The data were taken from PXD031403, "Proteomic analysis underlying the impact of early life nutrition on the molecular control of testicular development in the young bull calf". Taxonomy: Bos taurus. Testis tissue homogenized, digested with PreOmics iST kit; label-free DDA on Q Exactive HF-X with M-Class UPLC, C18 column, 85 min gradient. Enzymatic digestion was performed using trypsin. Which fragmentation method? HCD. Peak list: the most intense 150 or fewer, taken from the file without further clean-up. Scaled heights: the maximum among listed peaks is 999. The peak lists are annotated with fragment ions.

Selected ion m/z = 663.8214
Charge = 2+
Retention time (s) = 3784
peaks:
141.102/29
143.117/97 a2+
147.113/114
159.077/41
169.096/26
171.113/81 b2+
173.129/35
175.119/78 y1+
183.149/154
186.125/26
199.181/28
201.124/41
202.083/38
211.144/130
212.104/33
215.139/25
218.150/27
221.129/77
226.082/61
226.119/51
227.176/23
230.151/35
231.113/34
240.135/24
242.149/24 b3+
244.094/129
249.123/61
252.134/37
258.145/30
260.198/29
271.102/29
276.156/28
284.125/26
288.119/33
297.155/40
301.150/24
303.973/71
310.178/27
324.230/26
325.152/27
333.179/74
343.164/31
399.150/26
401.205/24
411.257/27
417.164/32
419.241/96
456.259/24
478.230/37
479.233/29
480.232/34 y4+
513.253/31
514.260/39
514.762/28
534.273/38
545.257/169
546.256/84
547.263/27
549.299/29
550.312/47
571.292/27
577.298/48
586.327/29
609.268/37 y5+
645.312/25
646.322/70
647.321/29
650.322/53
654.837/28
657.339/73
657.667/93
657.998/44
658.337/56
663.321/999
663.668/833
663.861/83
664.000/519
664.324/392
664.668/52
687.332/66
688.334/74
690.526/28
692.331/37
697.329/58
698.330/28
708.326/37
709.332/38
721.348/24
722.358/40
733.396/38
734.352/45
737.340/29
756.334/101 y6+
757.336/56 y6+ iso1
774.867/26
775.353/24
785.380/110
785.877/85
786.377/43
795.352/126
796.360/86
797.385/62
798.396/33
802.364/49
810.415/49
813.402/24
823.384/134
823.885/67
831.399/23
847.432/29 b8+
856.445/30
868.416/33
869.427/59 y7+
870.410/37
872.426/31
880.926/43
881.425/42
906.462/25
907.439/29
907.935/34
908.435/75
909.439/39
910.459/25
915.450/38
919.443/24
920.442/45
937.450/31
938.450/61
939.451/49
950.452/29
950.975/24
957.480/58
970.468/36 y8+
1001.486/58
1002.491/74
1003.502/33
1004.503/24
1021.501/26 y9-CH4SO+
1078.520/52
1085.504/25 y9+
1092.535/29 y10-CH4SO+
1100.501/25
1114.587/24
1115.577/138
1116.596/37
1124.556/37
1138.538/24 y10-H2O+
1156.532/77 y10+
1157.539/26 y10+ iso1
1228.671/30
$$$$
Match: AVADTLFEM[+15.9949]ASR
Estimated confidence: strong, 90%
Not ruled out: none
Mods: oxidation on M9; Calculated monoisotopic mass: 1325.6286 Da; Intensity explained: 9%; Cleavages seen: 8 of 11; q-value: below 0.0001; Measured neutral mass: 1325.628 Da; Order not fixed by the main ion series: A1-V2, M9-S11
Looks chimeric with: ENVPPGPEVC[+57.0215]ISYPDGEK [z=3] - y1+ 147.11, b2+ 244.09, y2+ 276.16, y3+ 333.18, b3+ 343.16, y5+ 545.26, y6+ 708.33, y7+ 795.35, y8+ 908.44